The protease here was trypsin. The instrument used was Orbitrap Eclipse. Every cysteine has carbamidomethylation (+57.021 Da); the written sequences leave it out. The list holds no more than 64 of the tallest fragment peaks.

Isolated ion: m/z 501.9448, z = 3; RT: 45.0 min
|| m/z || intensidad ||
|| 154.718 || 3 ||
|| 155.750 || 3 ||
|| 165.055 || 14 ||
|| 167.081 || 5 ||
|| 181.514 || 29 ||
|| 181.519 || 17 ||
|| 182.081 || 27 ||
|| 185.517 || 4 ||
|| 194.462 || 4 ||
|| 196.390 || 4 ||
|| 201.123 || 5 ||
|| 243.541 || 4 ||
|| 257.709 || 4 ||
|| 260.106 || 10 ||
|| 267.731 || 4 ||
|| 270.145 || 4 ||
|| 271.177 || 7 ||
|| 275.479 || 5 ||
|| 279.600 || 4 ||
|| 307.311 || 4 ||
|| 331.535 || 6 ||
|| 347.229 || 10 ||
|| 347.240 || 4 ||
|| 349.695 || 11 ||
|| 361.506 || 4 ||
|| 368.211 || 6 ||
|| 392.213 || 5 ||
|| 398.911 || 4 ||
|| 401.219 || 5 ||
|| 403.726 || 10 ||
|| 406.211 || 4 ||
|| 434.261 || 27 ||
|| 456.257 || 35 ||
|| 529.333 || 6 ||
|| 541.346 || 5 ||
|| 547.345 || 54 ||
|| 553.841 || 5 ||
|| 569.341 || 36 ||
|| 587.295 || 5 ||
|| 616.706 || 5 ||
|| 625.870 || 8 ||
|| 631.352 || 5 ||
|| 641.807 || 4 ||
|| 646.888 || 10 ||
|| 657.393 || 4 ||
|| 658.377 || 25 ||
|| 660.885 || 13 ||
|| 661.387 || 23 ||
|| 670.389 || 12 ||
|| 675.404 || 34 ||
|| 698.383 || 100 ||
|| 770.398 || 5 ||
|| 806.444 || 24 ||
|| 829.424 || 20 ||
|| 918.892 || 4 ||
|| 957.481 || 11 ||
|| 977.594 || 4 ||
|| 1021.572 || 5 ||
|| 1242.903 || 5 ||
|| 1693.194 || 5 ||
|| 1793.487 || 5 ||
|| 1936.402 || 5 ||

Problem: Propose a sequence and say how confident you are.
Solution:
#1 LRADLEMQLSSLK	very strong

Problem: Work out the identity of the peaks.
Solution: 347.229 y3, 434.261 y4, 547.345 y5, 675.404 y6, 806.444 y7, 403.726 y7++, 456.257 b4, 569.341 b5, 698.383 b6, 349.695 b6++, 829.424 b7, 957.481 b8, 529.333 y5-H2O, 657.393 y6-H2O, 658.377 y6-NH3, 406.211 b7-H2O++, 541.346 a5, 670.389 a6, 201.123 internal LS, 260.106 internal MQ

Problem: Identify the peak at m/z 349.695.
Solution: What appears at m/z 349.695 is b6++, namely the first 6 residues (LRADLE), charge 2+.

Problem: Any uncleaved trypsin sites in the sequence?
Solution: Number missed: 1, directly after R2.

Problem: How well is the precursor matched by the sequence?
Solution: Against the calculated m/z of 501.9448, the error is -0.1 ppm.

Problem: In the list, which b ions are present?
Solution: b4, b5, b6, b7 and b8.